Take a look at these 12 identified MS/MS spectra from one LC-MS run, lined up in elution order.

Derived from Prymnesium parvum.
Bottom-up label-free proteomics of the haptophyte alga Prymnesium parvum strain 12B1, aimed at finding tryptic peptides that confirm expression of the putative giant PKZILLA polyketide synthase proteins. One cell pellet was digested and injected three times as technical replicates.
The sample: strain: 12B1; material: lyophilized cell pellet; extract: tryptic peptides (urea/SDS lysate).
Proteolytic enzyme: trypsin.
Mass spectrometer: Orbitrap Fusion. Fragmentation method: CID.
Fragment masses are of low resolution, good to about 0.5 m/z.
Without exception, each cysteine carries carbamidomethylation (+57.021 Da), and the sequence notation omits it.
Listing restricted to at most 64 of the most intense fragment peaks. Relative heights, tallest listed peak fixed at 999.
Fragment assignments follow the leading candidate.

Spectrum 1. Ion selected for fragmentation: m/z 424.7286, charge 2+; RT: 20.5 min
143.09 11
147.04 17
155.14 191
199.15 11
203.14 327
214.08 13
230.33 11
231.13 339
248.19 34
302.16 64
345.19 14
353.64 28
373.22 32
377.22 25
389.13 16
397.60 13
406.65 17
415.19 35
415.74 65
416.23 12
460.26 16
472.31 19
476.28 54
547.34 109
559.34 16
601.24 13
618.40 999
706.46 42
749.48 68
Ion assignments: a2 at 203.14, b2 at 231.13, y2 at 248.19, b3 at 302.16, b4 at 373.22, y3 at 377.22, p-18(2+) at 415.74, b5 at 472.31, y4 at 476.28, y5 at 547.34, y6 at 618.40, y7 at 749.48
Assignment: VMAAVETK
Certainty: 99%
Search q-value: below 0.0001
Source protein: K Homology domain-containing protein (AB1Y20_008701, A0AB34IT52)

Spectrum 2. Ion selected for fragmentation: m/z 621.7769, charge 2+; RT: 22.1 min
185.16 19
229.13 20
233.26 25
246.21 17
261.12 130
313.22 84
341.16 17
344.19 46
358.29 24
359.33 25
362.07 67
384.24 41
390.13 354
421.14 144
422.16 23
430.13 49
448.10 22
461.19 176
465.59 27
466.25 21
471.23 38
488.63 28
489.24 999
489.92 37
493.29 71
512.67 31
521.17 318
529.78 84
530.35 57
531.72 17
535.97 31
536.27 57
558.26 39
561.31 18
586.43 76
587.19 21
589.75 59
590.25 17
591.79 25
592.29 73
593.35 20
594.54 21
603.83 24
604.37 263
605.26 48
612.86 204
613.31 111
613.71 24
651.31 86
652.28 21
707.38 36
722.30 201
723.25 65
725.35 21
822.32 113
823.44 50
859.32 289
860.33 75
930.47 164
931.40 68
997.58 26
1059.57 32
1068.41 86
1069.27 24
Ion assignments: b2 at 185.16, b5(2+) at 261.12, b3 at 313.22, b4 at 384.24, y3 at 421.14, y3 13C at 422.16, y7(2+) at 430.13, a5 at 493.29, b5 at 521.17, y9(2+) at 529.78, y4 at 536.27, y10(2+) at 586.43, b6 at 592.29, b6 13C at 593.35, p-18(2+) at 612.86, y5 at 651.31, y5 13C at 652.28, b7 at 707.38, y6 at 722.30, y6 13C at 723.25, b8 at 822.32, b8 13C at 823.44, y7 at 859.32, y7 13C at 860.33, y8 at 930.47, y8 13C at 931.40, b10 at 1068.41, b10 13C at 1069.27
Assignment: ALQAHADDMDR
Certainty: 99%
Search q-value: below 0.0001

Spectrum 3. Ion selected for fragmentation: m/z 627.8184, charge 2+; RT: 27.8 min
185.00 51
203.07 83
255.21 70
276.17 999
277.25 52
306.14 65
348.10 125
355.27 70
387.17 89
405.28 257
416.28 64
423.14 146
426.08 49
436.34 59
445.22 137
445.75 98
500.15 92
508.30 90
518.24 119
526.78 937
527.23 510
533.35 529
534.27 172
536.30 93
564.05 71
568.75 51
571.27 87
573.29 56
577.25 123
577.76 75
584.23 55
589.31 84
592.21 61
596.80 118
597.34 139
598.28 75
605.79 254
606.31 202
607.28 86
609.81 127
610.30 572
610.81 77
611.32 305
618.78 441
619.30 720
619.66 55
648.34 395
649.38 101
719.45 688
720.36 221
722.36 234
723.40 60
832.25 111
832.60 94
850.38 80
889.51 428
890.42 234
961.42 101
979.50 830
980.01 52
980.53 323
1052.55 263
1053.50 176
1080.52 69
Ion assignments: b2-18 at 185.00, b2 at 203.07, y2 at 276.17, b3-18 at 348.10, y3-18 at 387.17, y3 at 405.28, b4 at 423.14, y8-18(2+) at 436.34, y8(2+) at 445.22, a5 at 508.30, b5-18 at 518.24, y9(2+) at 526.78, y4 at 533.35, y4 13C at 534.27, b5 at 536.30, y10(2+) at 577.25, b6-18 at 589.31, p-18(2+) at 619.30, y5 at 648.34, y5 13C at 649.38, y6 at 719.45, y6 13C at 720.36, b7 at 722.36, b7 13C at 723.40, y7 at 832.60, b8 at 850.38, y8 at 889.51, y8 13C at 890.42, b9-18 at 961.42, b9 at 979.50, y9 at 1052.55, y9 13C at 1053.50, b10 at 1080.52
Assignment: TTYGLADKETR
Certainty: 99%
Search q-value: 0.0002
Source protein: Lysine--tRNA ligase (AB1Y20_018299, A0AB34JPL7)

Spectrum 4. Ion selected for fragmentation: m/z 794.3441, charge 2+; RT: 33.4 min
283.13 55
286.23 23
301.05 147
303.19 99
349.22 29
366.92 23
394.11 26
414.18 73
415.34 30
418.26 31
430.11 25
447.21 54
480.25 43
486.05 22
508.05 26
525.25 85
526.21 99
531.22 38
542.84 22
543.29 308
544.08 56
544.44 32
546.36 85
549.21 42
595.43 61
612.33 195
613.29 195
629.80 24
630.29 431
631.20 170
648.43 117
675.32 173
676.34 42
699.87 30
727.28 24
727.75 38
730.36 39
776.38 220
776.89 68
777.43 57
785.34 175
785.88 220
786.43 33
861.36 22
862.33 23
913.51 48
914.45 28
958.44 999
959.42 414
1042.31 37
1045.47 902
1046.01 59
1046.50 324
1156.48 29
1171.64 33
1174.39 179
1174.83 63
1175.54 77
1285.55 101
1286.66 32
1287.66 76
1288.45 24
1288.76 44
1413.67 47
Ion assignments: b3-18 at 283.13, y2-17 at 286.23, b3 at 301.05, y2 at 303.19, b4 at 414.18, y3 at 418.26, b5-18 at 525.25, b5-17 at 526.21, b5 at 543.29, y4 at 546.36, b6-18 at 612.33, b6-17 at 613.29, b6 at 630.29, b6 13C at 631.20, y5 at 675.32, y5 13C at 676.34, b7 at 727.28, p-18(2+) at 785.34, y7 at 861.36, b9 at 913.51, b9 13C at 914.45, y8 at 958.44, y8 13C at 959.42, b10 at 1042.31, y9 at 1045.47, y10-18 at 1156.48, y10 at 1174.39, b12 at 1285.55, b12 13C at 1286.66, y11 at 1287.66, b13 at 1413.67
Assignment: DGQLESPGEEQDQR
Certainty: 99%
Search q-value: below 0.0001

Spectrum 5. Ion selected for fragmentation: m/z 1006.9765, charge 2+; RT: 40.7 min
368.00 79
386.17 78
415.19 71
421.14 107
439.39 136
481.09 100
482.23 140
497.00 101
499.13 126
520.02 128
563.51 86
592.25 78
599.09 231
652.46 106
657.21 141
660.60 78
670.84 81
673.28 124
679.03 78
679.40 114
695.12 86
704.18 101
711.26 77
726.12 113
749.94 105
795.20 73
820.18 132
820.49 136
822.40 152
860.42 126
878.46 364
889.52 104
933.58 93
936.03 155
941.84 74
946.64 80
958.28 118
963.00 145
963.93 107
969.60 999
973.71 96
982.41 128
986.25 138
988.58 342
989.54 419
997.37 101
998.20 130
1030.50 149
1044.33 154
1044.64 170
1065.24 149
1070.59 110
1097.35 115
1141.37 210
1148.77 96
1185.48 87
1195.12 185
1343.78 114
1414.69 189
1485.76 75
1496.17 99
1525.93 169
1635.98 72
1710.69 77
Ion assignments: b8 at 599.09, y19(2+) at 936.03, y8 at 969.60, p-18(2+) at 998.20, b13 at 1044.33, y9 at 1070.59, y10 or b14 at 1141.37, y13 at 1414.69, y14 at 1485.76
Assignment: AAAAGDAAASDATPPDDEIKR
Certainty: 90%
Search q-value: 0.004
Source protein: Endoplasmic reticulum transmembrane protein (AB1Y20_020996, A0AB34JIE7)

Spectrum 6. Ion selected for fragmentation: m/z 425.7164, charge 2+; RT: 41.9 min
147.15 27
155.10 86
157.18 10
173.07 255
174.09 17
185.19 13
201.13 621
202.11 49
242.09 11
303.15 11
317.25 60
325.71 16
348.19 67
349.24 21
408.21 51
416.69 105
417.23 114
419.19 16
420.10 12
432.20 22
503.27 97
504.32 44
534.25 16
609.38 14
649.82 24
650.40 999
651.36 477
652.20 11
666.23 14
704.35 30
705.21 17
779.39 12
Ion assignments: y1 at 147.15, a2 at 173.07, b2 at 201.13, y3 at 317.25, b3 at 348.19, p-18(2+) at 416.69, b4 at 419.19, y4 at 432.20, y5 at 503.27, y5 13C at 504.32, b5 at 534.25, y6 at 650.40, y6 13C at 651.36, b7 at 704.35, b7 13C at 705.21
Assignment: AEFADGIK
Certainty: 99%
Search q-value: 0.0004
Source protein: Acetohydroxy-acid reductoisomerase (AB1Y20_017061, A0AB34I7U5)

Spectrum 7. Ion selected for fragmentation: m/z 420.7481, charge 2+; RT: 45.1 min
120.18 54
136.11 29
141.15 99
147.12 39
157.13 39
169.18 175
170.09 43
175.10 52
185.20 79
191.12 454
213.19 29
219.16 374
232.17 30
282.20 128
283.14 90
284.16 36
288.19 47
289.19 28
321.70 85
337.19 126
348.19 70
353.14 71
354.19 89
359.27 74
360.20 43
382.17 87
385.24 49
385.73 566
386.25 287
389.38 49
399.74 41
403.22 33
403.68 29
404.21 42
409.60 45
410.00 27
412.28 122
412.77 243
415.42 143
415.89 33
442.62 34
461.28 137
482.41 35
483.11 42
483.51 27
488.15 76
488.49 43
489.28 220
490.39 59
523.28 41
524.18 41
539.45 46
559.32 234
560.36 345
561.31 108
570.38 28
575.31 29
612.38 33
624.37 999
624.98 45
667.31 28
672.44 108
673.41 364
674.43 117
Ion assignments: a2 at 141.15, y1-18 at 157.13, b2 at 169.18, y1 at 175.10, b3 at 282.20, y2 at 288.19, b4 at 353.14, y3 at 359.27, y7(2+) at 385.73, b5 at 482.41, y5 at 559.32, y6 at 672.44
Assignment: APLAEALR
Certainty: 90%
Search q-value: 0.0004
Source protein: Uncharacterized protein (AB1Y20_016997, A0AB34I833)

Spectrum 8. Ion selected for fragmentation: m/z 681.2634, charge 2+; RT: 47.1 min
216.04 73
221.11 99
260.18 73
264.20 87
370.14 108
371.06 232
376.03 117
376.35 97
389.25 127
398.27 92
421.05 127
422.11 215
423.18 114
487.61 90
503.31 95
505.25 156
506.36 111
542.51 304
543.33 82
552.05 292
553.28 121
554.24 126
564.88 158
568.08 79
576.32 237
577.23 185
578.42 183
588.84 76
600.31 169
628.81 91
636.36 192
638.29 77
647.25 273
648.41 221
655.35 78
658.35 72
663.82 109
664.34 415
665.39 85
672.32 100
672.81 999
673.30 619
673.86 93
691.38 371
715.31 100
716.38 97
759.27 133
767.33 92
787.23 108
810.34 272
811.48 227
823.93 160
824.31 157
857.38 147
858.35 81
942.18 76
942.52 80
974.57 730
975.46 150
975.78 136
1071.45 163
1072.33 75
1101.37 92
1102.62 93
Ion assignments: a2 at 264.20, y3 at 376.03, b3 at 421.05, y4 at 505.25, b4 at 552.05, y5 at 576.32, y6 at 647.25, p-18(2+) at 672.32, b5 at 715.31, y7 at 810.34, b7 at 857.38, b7 13C at 858.35
Assignment: CMEMYAAENSR
Certainty: 99%
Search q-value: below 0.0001
Source protein: Acetyl-CoA carboxylase (AB1Y20_000719, A0AB34K683)

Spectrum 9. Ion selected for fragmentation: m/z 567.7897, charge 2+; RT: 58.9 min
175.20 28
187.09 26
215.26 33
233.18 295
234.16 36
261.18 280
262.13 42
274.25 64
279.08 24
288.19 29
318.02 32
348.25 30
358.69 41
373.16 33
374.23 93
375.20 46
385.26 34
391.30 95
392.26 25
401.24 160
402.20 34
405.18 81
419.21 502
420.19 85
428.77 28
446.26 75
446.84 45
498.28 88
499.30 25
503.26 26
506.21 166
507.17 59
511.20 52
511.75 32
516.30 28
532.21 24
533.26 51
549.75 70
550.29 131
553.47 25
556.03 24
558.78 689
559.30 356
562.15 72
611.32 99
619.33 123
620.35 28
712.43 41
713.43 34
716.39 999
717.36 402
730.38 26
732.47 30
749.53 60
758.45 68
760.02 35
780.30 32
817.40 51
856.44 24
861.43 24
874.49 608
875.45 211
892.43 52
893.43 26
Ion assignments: y1 at 175.20, a2 at 233.18, b2 at 261.18, y2 at 274.25, y3-18 at 385.26, a4 at 391.30, b4-18 at 401.24, b4-18 13C at 402.20, b4 at 419.21, b4 13C at 420.19, b5-18 at 498.28, b5-18 13C at 499.30, b5 at 516.30, p-18(2+) at 558.78, y5 at 619.33, y5 13C at 620.35, y6 at 716.39, y6 13C at 717.36, b7 at 732.47, y7 at 817.40, y8-18 at 856.44, b8 at 861.43, y8 at 874.49, y8 13C at 875.45
Assignment: LFGTPESEVR
Certainty: 98%
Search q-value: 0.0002
Source protein: GST N-terminal domain-containing protein (AB1Y20_010775, A0AB34ISD6)

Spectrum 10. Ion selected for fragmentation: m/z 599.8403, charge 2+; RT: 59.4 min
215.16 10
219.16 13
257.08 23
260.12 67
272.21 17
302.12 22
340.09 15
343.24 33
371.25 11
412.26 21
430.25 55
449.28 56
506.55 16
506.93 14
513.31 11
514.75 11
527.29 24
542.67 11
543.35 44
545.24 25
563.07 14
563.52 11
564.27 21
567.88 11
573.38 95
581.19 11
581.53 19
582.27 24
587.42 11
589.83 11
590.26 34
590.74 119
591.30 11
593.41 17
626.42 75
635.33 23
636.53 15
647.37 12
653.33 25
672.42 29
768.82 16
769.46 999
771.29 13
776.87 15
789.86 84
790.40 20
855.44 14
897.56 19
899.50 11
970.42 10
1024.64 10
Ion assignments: b3 at 302.12, b4-18 at 412.26, b4 at 430.25, y8(2+) at 449.28, b5 at 527.29, y10(2+) at 543.35, y5 at 573.38, p-18(2+) at 590.74, b6 at 626.42, y6 at 672.42, y7 at 769.46
Assignment: LGMKPVPGIMR
Certainty: 99%
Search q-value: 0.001
Source protein: NAC-A/B domain-containing protein (AB1Y20_015259, A0AB34JX86)

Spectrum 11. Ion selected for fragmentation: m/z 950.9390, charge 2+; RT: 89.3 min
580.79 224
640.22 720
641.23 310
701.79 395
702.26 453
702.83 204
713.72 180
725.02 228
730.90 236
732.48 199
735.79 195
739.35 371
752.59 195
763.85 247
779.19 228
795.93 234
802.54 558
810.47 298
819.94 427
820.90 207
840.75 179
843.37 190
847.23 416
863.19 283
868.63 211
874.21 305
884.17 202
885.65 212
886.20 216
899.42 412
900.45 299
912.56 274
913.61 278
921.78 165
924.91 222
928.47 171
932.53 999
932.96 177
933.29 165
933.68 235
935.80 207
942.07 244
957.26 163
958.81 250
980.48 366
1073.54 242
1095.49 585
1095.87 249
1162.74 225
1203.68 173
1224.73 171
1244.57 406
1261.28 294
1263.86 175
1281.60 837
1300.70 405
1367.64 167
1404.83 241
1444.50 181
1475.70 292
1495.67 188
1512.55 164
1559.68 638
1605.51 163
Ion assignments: y6 at 640.22, y6 13C at 641.23, y7 at 739.35, y8 at 810.47, p-18(2+) at 942.07, y10 at 980.48, b10-18 at 1073.54, y11 at 1095.49, y13 at 1281.60, y14 at 1444.50, b14 at 1495.67, y15 at 1559.68
Assignment: EIVDYGEDGLAVYADGSK
Certainty: 99%
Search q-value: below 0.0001
Source protein: Glucosidase II subunit alpha (AB1Y20_010954, A0AB34ISS0)

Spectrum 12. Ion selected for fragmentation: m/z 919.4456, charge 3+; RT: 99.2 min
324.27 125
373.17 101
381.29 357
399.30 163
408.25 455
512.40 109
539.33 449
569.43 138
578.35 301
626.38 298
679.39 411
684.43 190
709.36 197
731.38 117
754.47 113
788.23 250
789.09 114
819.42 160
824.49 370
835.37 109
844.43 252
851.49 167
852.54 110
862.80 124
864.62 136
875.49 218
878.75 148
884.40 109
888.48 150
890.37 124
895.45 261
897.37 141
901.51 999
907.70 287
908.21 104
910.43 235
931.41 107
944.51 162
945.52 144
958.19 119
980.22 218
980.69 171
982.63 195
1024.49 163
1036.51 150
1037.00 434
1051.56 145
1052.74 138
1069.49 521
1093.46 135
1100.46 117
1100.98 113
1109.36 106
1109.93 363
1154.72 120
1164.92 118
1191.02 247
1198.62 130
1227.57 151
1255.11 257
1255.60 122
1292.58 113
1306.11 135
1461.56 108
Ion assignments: y4 at 539.33, y6 at 709.36, b14(2+) at 731.38, b15(2+) at 788.23, y7 at 824.49, b16(2+) at 844.43, y8 at 895.45, b18(2+) at 931.41, b19-18(2+) at 958.19, y9 at 982.63, b20(2+) at 1024.49, y10-18 at 1051.56, y10 at 1069.49, b22(2+) at 1109.93, b23(2+) at 1191.02, b24(2+) at 1255.11, b25(2+) at 1306.11, b14 at 1461.56
Assignment: SNGEIVSIGRDDSMLISSADGIYQTK
Certainty: 90%
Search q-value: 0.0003
Source protein: Intraflagellar transport protein 122 homolog (AB1Y20_010272, A0AB34K4D8)